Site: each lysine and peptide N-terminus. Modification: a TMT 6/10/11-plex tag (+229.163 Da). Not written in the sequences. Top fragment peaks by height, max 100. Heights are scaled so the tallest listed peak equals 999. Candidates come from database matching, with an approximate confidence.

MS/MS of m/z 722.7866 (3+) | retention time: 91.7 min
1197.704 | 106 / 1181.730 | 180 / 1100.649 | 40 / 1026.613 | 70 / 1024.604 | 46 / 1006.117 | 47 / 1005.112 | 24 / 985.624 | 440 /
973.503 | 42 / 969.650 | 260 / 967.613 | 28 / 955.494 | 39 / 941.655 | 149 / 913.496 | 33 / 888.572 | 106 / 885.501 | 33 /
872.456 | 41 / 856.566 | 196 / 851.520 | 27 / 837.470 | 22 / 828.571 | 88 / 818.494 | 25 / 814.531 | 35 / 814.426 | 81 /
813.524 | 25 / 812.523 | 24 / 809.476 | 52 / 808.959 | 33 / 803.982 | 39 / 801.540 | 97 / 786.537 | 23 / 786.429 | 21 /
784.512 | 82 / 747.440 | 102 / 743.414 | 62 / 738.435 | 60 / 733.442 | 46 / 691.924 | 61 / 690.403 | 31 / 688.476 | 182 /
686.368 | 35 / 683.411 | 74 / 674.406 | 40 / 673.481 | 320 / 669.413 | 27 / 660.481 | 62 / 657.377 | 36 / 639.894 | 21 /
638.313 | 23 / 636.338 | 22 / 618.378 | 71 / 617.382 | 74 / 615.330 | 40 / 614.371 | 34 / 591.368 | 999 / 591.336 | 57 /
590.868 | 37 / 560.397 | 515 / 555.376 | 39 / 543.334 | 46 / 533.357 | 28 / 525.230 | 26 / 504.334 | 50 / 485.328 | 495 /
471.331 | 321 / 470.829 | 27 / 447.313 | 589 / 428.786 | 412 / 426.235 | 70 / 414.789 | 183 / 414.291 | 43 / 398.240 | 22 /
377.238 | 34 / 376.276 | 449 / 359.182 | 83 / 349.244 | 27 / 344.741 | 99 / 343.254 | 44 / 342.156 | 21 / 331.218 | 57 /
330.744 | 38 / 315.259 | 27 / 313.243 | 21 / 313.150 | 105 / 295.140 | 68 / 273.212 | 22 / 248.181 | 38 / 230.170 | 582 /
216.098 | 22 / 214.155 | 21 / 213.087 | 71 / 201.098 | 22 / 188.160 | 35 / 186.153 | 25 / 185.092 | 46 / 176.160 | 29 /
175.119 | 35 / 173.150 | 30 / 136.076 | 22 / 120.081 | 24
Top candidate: TKPALPDPSQLLAK (99%)
Mods: only the fixed ones; Formula: C91[13C]12H175N20[15N]3O26; Mass error: -0.6 ppm; Matched intensity: 73%; Backbone bonds with an ion: 12 of 13; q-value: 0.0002; Source protein: RH33060p (BcDNA:RH33060, Q9W152); Protein positions: 30-43; Protein's organism: Drosophila melanogaster
Interpreted peaks: 591.368 [b7++] | 447.313 [y2] | 230.170 [cleaved tag] | 560.397 [y3] | 485.328 [b5++] | 376.276 [y1] | 985.624 [y7] | 428.786 [b4++] | 673.481 [y4] | 969.650 [b5] | 856.566 [b4] | 688.476 [b2] | 1181.730 [b7] | 941.655 [a5] | 888.572 [y6] | 1197.704 [y9] | 313.150 [internal-PSQ] | 747.440 [b10++] | 344.741 [b2++] | 801.540 [y5] | 828.571 [a4] | 784.512 [y5-NH3] | 683.411 [b9++] | 213.087 [internal-PD] | 426.235 [internal-PSQL] | 295.140 [internal-PSQ-H2O] | 660.481 [a2] | 738.435 [b10-H2O++] | 331.218 [b1] | 185.092 [internal-PS] | 674.406 [b9-H2O++] | 1100.649 [y8] | 803.982 [b11++] | 967.613 [y7-H2O] | 851.520 [b12-H2O++] | 525.230 [internal-PDPSQ] | 638.313 [internal-PDPSQL] | 216.098 [internal-SQ] | 639.894 [b8++]

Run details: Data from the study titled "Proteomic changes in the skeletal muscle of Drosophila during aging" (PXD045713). Sample from Drosophila melanogaster. Sample details: run type: fraction series; strain: w1118; material: thorax (skeletal muscle), male; mixed conditions: age 1 week and 8 weeks; fraction: 11. Protein cleavage by trypsin. Data were collected with HCD fragmentation on Orbitrap Fusion.